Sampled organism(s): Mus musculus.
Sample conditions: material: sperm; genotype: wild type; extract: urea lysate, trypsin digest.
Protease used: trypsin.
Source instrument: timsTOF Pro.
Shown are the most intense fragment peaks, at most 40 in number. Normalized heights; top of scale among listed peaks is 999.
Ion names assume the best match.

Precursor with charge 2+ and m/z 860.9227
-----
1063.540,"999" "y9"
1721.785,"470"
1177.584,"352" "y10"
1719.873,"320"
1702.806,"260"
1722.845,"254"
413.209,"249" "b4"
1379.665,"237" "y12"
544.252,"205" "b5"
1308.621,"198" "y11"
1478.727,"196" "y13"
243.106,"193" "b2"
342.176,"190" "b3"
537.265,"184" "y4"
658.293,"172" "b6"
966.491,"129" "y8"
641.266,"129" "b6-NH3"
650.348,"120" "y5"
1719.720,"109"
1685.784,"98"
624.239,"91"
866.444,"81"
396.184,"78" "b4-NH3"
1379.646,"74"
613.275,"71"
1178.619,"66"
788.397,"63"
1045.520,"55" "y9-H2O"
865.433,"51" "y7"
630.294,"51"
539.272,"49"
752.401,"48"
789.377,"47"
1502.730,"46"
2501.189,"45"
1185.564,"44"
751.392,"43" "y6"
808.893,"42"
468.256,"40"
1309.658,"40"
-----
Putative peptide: NQVAMNPTNTIFD(+57.02)AK
P(correct): 65%